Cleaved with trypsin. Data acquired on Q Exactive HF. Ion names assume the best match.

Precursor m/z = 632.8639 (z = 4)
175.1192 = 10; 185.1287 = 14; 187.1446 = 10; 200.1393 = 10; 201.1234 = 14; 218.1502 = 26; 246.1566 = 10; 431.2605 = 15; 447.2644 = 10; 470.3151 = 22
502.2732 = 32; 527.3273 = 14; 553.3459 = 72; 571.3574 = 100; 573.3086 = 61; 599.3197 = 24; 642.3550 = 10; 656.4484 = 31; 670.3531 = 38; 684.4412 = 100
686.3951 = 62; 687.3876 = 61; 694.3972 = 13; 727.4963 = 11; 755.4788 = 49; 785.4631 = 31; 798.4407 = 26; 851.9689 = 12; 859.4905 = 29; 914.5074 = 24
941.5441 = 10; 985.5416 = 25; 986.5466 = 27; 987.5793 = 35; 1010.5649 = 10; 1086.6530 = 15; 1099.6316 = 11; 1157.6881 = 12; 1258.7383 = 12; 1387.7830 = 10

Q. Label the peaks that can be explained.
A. 185.13 (internal-IA); 200.14 (y2-H2O+); 201.12 (y2-NH3+); 218.15 (y2+); 431.26 (y4+); 553.35 (b5-H2O+); 571.36 (b5+); 656.45 (a6+); 684.44 (b6+); 694.40 (y13++); 755.48 (b7+); 851.97 (y16++); 859.49 (y8+); 941.54 (b9+); 987.58 (y9+); 1010.56 (b10-H2O+); 1086.65 (y10+); 1157.69 (y11+); 1258.74 (y12+); 1387.78 (y13+)

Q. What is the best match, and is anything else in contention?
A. RVTITIAADSIETAVKSELVNVAK
Chance of being right: 99%